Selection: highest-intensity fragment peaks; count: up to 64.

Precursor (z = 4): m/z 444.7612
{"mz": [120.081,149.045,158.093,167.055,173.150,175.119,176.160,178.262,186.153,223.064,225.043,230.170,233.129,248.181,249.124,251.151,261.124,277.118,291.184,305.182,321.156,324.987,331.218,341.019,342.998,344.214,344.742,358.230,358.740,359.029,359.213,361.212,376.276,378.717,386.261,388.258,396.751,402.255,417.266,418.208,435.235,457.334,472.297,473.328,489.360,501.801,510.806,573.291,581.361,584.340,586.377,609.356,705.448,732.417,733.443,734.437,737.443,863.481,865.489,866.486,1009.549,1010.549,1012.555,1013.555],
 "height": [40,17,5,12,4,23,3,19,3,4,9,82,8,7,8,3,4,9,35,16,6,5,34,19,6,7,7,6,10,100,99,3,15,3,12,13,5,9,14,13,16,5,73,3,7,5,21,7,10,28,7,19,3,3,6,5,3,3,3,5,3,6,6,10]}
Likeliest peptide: (tmt)-ELHFEVK(tmt)PYR
How sure: 99%
Competing matches: -
PTMs: a TMT 6/10/11-plex tag on the N-terminus and a TMT 6/10/11-plex tag on K7; Molecular formula: C78[13C]8H132N18[15N]2O20; Error: +1.2 ppm; Intensity explained: 57%; Measured neutral mass: 1775.016 Da; Order not shown by the fragments: E5-V6, P8-Y9
Labelled peaks:
120.081  immonium F
158.093  y1-NH3
175.119  y1
230.170  intact tag
233.129  internal PY-CO
249.124  internal FE-CO
251.151  internal LH
261.124  internal PY
277.118  internal FE
305.182  b3(2+)
321.156  y2-NH3
331.218  a1
359.213  b1
378.717  b4(2+)
396.751  y4(2+)
418.208  y3-NH3
435.235  y3
457.334  internal VK(tmt)
472.297  b2
501.801  y6-H2O(2+)
510.806  y6(2+)
581.361  a3
584.340  y7(2+)
586.377  internal EVK(tmt)
609.356  b3
733.443  internal FEVK(tmt)

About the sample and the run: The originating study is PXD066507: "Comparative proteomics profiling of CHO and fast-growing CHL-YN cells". This one is from Cricetulus griseus. Experimental condition: tmt channels: CHO-K1-IgG cells, CHL-YN-IgG cells, lung tissue (triplicates); fraction: 12. The digesting enzyme was trypsin. Which instrument and fragmentation? Orbitrap Fusion Lumos and HCD.